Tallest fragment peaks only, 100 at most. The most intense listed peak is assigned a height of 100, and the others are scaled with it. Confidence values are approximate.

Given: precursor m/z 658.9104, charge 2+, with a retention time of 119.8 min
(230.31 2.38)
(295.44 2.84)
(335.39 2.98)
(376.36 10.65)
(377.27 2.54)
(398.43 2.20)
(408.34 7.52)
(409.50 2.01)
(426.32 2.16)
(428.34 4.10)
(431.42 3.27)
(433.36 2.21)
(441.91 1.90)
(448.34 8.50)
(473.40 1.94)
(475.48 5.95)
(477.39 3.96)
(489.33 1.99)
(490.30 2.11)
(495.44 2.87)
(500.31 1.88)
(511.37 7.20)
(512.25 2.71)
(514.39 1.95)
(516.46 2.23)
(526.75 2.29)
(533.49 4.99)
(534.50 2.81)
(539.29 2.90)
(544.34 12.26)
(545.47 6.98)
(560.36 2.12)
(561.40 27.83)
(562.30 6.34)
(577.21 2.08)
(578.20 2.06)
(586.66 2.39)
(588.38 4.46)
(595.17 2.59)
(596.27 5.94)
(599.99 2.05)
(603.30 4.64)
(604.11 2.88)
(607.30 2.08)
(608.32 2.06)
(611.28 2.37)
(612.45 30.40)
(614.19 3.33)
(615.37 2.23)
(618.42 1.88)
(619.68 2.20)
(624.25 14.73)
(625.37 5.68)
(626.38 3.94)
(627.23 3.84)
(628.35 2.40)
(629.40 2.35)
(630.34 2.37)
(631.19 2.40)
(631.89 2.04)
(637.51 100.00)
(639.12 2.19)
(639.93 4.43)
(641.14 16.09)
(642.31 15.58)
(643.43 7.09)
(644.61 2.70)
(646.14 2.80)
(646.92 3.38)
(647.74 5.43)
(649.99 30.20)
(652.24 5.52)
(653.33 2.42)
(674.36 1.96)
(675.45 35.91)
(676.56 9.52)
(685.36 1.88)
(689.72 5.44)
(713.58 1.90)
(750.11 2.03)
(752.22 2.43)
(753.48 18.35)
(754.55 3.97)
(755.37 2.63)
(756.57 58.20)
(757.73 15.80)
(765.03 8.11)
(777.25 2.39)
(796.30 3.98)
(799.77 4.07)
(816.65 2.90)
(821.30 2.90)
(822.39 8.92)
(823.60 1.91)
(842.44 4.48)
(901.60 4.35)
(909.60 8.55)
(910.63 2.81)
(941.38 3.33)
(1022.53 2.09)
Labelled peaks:
376.36 y1+ +K[TMT6plex]
475.48 y2+ +V
756.57 y5+ +PAI
448.34 b4+
561.40 b5+ +I
909.60 y7-NH3+
544.34 b5-NH3+
649.99 parent-H2O++
377.27 y1+ M+1
562.30 b5+ M+1
757.73 y5+ M+1
910.63 y7-NH3+ M+1
Peptide call: LNYGIPAIVK[TMT6plex] 95%
Modified residues: a TMT 6/10/11-plex tag on K10
Monoisotopic mass: 1315.8067 Da
Precursor error: -0.3 ppm
Share of listed intensity explained: 27%
Bonds covered: 4 of 9
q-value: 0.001
Source protein: Junction plakoglobin (Jup, Q02257)
Protein's organism: Mus musculus
Neutral mass: 1315.806 Da

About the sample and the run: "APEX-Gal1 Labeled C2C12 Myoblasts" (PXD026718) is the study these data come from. Sample source (organism): Mus musculus. Sample conditions: strain: C2C12; material: myoblast cells; treatment: APEX-galectin-1 proximity labeling; extract: streptavidin enrichment of biotinylated proteins. For digestion, trypsin was used. Mass spectrometer: Orbitrap Fusion. Fragmentation method: CID. Expect fragment mass errors of up to 0.5 m/z.